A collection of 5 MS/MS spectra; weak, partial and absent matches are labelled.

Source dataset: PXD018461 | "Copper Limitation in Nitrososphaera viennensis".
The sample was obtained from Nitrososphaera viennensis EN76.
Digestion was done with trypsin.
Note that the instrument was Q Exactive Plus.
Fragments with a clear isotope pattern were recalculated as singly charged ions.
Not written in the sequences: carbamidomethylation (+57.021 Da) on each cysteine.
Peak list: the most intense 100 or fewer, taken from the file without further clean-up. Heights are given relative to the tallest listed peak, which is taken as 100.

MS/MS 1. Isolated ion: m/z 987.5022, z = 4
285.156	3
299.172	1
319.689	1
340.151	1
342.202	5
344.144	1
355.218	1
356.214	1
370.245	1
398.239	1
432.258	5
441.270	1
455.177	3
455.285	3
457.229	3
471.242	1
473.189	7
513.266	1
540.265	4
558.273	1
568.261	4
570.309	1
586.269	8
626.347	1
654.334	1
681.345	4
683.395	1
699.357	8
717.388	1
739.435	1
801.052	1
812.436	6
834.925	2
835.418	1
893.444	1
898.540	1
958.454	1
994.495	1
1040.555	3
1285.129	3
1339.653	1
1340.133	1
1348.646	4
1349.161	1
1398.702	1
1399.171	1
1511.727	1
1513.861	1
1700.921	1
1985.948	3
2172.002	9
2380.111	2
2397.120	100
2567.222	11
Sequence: ELDDILLLDIVQGLPQGEAMDINHQLSERGSDSVAR (90%)
Theoretical neutral mass: 3945.9742 Da; Mass error: +1.4 ppm; From protein: Malate dehydrogenase (mdh, A0A060HG74)
Assigned peaks: {"432.258": "y4", "834.925": "y15^2", "1985.948": "y18", "2172.002": "y20", "2397.120": "y22", "2567.222": "y24", "1511.727": "y28^2", "473.189": "b4", "586.269": "b5", "699.357": "b6", "812.436": "b7", "1040.555": "b9", "958.454": "y9-H2O", "2380.111": "y22-NH3", "1339.653": "y25-NH3^2", "340.151": "b3-H2O", "455.177": "b4-H2O", "568.261": "b5-H2O", "681.345": "b6-H2O", "285.156": "VQG internal", "299.172": "QGL internal", "342.202": "DIL internal", "344.144": "LDD internal", "398.239": "IVQG internal", "441.270": "LDIV internal", "455.285": "DILL internal", "457.229": "LDDI internal"}

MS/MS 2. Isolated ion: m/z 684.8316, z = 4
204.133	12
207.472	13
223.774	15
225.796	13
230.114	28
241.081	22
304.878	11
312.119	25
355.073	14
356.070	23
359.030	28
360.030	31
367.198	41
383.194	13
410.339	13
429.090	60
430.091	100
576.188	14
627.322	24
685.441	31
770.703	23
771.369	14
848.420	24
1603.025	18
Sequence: QEAVAQYNHALEEGRMEDAVKYGK (60%)
Assigned peaks: {"204.133": "y2", "367.198": "y3", "627.322": "y11^2", "848.420": "y15^2", "241.081": "b2-NH3", "312.119": "b3-NH3", "230.114": "a2"}

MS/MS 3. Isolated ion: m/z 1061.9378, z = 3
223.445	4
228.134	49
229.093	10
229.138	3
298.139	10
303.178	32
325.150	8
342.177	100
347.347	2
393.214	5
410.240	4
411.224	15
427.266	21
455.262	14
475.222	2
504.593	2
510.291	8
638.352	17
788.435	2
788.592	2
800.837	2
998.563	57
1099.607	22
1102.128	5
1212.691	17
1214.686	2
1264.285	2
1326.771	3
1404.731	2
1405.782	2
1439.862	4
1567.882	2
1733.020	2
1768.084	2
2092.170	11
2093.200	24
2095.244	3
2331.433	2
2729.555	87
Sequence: INNIPAELVQPEVAKELLLTPLTLVGDQR (90%)
Theoretical neutral mass: 3182.7915 Da; Mass error: +0.0 ppm; From protein: 30S ribosomal protein S9 (rps9p, A0A060HLY8)
Assigned peaks: {"303.178": "y2", "475.222": "y4", "788.435": "y7", "998.563": "y9", "1099.607": "y10", "1212.691": "y11", "1567.882": "y14", "2092.170": "y19", "2729.555": "y25", "228.134": "b2", "342.177": "b3", "455.262": "b4", "1102.128": "y20-NH3^2", "325.150": "b3-NH3", "427.266": "a4", "229.093": "NN internal", "298.139": "PAE internal", "411.224": "IPAE internal", "510.291": "PAELV internal", "638.352": "PAELVQ internal", "229.138": "b2 isotope"}

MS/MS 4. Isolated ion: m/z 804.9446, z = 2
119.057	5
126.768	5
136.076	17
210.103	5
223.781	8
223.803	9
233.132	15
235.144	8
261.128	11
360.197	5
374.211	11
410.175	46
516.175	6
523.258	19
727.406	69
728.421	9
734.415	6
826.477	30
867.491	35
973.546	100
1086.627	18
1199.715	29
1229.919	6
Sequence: YVM[+15.9949]LLFVPEGLVGR (90%)
Theoretical neutral mass: 1607.8745 Da; Mass error: +0.1 ppm; From protein: Thaumarchaeal output domain-containing protein (NVIE_018120, A0A060HRD0)
Assigned peaks: {"727.406": "y7", "826.477": "y8", "973.546": "y9", "1086.627": "y10", "1199.715": "y11", "410.175": "b3", "523.258": "b4", "235.144": "a2", "233.132": "M[+15.9949]L-CO internal", "261.128": "M[+15.9949]L internal", "360.197": "VM[+15.9949]L internal", "374.211": "M[+15.9949]LL internal", "136.076": "imm. Y"}

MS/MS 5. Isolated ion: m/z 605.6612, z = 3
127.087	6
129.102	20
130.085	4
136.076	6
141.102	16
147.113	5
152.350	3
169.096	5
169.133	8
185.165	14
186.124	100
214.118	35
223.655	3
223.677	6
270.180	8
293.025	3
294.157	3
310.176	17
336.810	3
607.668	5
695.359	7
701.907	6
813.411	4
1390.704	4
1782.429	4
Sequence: NVIVGLDYKDIFQYK (90%)
Theoretical neutral mass: 1813.9614 Da; Mass error: +0.2 ppm; From protein: Uncharacterized protein (NVIE_010650, A0A060HNZ6)
Assigned peaks: {"147.113": "y1", "310.176": "y2", "813.411": "y6", "695.359": "y11^2", "214.118": "b2", "129.102": "y1-H2O", "130.085": "y1-NH3", "186.124": "a2", "270.180": "IVG internal", "136.076": "imm. Y"}